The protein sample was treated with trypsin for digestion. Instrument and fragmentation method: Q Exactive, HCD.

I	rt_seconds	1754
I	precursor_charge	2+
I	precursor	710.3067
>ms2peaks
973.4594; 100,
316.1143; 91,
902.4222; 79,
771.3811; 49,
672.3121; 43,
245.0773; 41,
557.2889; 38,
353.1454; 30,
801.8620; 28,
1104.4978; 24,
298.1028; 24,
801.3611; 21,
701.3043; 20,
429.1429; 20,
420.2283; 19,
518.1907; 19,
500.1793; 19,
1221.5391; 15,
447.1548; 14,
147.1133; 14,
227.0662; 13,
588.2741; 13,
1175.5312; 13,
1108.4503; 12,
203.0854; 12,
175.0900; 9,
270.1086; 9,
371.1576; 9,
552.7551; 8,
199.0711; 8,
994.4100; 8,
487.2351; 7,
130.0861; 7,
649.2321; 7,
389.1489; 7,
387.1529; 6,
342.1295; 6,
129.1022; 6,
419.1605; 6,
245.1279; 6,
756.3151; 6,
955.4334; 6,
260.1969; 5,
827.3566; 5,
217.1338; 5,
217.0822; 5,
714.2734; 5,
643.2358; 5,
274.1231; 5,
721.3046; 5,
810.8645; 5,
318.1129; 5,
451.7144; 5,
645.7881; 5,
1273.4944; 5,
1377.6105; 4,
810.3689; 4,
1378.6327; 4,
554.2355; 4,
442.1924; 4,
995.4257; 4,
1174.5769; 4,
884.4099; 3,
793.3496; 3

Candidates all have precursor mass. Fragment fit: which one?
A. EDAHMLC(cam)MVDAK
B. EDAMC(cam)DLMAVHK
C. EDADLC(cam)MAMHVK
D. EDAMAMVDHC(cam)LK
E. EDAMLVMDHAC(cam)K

D fits best. The number of matched b and y ions is 9 for A, 12 for B, 9 for C, 21 for D and 12 for E.

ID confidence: very high, 99%
Interpreted peaks: 147.11 is y1; 260.20 is y2; 420.23 is y3; 557.29 is y4; 672.31 is y5; 771.38 is y6; 902.42 is y7; 451.71 is y7²⁺; 973.46 is y8; 487.24 is y8²⁺; 1104.50 is y9; 552.76 is y9²⁺; 1175.53 is y10; 588.27 is y10²⁺; 645.79 is y11²⁺; 245.08 is b2; 316.11 is b3; 447.15 is b4; 518.19 is b5; 649.23 is b6; 1273.49 is b11; 129.10 is y1-H2O; 130.09 is y1-NH3; 884.41 is y7-H2O; 227.07 is b2-H2O; 298.10 is b3-H2O; 429.14 is b4-H2O; 500.18 is b5-H2O; 217.08 is a2; 419.16 is a4; 701.30 is p-H2O²⁺; 175.09 is int(AM-CO); 203.09 is int(AM); 274.12 is int(C(cam)L); 318.11 is int(DAM); 389.15 is int(DAMA)